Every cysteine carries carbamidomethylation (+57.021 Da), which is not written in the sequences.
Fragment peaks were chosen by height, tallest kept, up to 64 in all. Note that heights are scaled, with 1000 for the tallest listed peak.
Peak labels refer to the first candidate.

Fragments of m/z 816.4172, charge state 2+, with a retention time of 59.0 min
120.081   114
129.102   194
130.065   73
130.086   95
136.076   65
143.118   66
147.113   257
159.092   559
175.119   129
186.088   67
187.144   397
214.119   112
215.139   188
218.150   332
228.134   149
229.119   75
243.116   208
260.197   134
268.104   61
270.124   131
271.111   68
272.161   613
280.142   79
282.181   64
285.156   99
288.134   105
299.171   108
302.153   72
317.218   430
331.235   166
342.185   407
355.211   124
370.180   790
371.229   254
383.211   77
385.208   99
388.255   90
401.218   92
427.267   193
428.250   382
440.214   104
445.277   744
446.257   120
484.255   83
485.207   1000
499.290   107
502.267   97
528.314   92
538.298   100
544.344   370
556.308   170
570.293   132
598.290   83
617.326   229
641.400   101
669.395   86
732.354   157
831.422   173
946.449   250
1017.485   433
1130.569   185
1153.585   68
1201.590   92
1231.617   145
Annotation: {"y1-H2O": 129.102, "y1-NH3": 130.086, "y1": 147.113, "immonium W": 159.092, "a2": 187.144, "b2": 215.139, "y2": 260.197, "int(GQL)": 299.171, "y3-NH3": 371.229, "b3-H2O": 383.211, "y3": 388.255, "b3": 401.218, "y4-H2O": 427.267, "y4-NH3": 428.250, "y4": 445.277, "b4-H2O": 484.255, "b4": 502.267, "y6": 617.326, "y7": 732.354, "y8": 831.422, "y9": 946.449, "y10": 1017.485, "y11": 1130.569, "y12": 1231.617}
Ranked matches:
1) TIWTLADVDGDGQLK	near certain
PTMs: none | Calculated monoisotopic mass: 1630.8203 Da | Mass error: -0.2 ppm | Matched intensity: 43% | Bonds covered: 12 of 14 | Protein: Intersectin-2 (ITSN2, Q9NZM3) | Protein's organism: Homo sapiens | Neutral mass: 1630.820 Da | Stretches of unproven order: T1-I2, G10-D11

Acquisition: Biological source: Homo sapiens. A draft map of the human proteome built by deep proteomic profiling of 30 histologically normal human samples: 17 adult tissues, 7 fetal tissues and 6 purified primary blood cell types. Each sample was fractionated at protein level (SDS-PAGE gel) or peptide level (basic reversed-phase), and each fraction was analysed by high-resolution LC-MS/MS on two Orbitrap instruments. Recorded for this sample: clinical group: histologically normal; time: adult; material: monocytes; extract: basic reversed-phase peptide fractionation; method: basic reversed-phase fractionation, LTQ Orbitrap Elite; fraction: 27. Fragmentation mode: HCD.